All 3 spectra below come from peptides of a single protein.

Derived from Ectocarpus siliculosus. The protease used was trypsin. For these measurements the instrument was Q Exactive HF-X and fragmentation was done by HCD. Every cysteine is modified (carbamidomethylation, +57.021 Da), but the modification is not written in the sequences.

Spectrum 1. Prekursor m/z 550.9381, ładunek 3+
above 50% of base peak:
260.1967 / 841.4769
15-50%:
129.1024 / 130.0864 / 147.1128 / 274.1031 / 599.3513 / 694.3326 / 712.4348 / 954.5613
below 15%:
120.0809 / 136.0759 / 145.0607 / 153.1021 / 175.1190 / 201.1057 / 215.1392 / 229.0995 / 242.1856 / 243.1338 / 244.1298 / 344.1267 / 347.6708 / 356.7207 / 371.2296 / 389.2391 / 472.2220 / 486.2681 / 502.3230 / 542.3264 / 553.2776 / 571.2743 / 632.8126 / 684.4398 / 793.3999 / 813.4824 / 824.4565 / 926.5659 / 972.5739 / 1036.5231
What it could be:
  SGEIPMDKVPYMQR | 0.99
Identified fragments: 136.0759 imm Y | 145.0607 b2 | 175.1190 y1 | 274.1031 b3 | 347.6708 y5²⁺ | 632.8126 y10²⁺ | 694.3326 y5 | 793.3999 y6 | 1036.5231 y8
Likely interfering peptide: RDTLLLELK/2 at m/z 550.84, with 147.1128 y1 | 260.1967 y2 | 389.2391 y3 | 486.2681 b4 | 502.3230 y4 | 599.3513 b5 | 712.4348 b6 | 841.4769 b7 | 954.5613 b8

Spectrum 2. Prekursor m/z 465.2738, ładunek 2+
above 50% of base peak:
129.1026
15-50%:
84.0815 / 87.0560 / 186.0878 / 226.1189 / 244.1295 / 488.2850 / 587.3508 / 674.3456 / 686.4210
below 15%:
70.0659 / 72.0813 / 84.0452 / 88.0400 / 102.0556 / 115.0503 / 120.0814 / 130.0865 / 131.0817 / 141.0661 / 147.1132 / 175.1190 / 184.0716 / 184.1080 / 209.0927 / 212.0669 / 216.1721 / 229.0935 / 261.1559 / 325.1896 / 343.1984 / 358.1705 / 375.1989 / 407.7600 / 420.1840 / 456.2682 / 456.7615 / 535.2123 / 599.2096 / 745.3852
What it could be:
  DKVVLNNK | 0.99
Identified fragments: 72.0813 imm V | 84.0815 imm K-NH3 | 87.0560 imm N | 88.0400 a1 | 129.1026 y1-H2O | 130.0865 y1-NH3 | 147.1132 y1 | 226.1189 b2-H2O | 229.0935 NN internal | 244.1295 b2 | 261.1559 y2 | 325.1896 b3-H2O | 343.1984 b3 | 358.1705 y3-NH3 | 375.1989 y3 | 407.7600 y7²⁺ | 456.2682 p-H2O²⁺ | 456.7615 p-NH3²⁺ | 488.2850 y4 | 587.3508 y5 | 686.4210 y6

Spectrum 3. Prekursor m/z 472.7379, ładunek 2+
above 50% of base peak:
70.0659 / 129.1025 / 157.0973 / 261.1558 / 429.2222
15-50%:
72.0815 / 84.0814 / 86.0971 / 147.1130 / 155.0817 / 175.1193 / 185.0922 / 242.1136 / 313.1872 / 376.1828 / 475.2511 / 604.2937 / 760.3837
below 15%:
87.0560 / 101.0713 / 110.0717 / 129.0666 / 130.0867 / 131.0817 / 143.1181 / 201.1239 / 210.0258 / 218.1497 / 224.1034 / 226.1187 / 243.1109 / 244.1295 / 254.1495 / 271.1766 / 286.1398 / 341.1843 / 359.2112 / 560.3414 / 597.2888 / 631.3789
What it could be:
  SPGVEVDNK | 0.99
Identified fragments: 70.0659 imm P | 72.0815 imm V | 84.0814 imm K-NH3 | 87.0560 imm N | 129.1025 y1-H2O | 130.0867 y1-NH3 | 147.1130 y1 | 155.0817 PG internal | 157.0973 a2 | 185.0922 b2 | 224.1034 b3-H2O | 242.1136 b3 | 244.1295 y2-NH3 | 254.1495 PGV internal | 261.1558 y2 | 286.1398 GVE internal | 313.1872 a4 | 341.1843 b4 | 376.1828 y3 | 429.2222 y8²⁺ | 475.2511 y4 | 597.2888 PGVEVD internal | 604.2937 y5 | 760.3837 y7

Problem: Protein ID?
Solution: MRPL25 domain-containing protein (Esi_0058_0050, D7G4S4).

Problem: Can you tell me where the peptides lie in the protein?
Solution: SGEIPMDKVPYMQR (103-116), DKVVLNNK (139-146), SPGVEVDNK (192-200).

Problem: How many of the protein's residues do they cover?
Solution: The sequence coverage is 31 of 255 residues, equal to 12%.